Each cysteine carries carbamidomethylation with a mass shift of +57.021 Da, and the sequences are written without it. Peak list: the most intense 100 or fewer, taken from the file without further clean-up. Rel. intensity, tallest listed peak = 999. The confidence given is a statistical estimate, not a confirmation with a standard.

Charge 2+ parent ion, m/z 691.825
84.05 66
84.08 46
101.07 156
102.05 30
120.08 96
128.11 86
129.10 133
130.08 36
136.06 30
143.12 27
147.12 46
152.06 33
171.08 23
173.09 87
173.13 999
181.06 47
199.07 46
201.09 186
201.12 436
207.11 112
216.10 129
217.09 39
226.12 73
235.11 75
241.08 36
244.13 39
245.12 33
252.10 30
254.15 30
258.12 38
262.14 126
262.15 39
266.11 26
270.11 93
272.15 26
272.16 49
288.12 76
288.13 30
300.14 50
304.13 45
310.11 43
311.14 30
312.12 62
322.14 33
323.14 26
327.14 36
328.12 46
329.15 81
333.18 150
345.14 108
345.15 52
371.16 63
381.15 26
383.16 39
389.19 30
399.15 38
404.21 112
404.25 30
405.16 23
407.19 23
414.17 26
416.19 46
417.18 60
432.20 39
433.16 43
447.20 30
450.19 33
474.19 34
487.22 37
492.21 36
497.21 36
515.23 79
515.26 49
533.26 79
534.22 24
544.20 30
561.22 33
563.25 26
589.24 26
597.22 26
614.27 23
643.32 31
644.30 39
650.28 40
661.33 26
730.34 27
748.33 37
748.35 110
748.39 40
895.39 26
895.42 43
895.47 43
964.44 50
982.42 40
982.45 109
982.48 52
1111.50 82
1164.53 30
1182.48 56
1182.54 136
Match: TVAESFSQEAADK - 99%
Mods: none; Molecular formula: C58H91N15O24; Calculated mass: 1381.6361 Da; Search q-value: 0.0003; Organism: Bacillus subtilis; Residues whose order the peaks leave open: T1-V2
Peak annotations: a2 173.13 | b2 201.12 | internal-AE 201.09 | Q immonium 101.07 | y3 333.18 | y11 1182.54 | y2 262.14 | y4 404.21 | internal-SF-CO 207.11 | y7 748.35 | y9 982.45 | F immonium 120.08 | internal-AES-H2O 270.11 | internal-AE-CO 173.09 | y10 1111.50 | internal-QEA 329.15 | y5 533.26 | internal-AES 288.12 | internal-SF 235.11 | y9-H2O 964.44 | b3 272.16 | y5-H2O 515.26 | K-NH3 immonium 84.08 | y1 147.12 | y8 895.42 | y2-H2O 244.13 | y6-NH3 644.30 | y1-NH3 130.08 | y6-H2O 643.32 | internal-QEA-H2O 311.14 | E immonium 102.05 | b3-H2O 254.15 | y11-H2O 1164.53 | y7-H2O 730.34 | y6 661.33

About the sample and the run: The specimen is from Bacillus subtilis. The sample: extract: phosphopeptide enrichment. Cleavage enzyme: trypsin. Acquisition was done on TripleTOF 5600.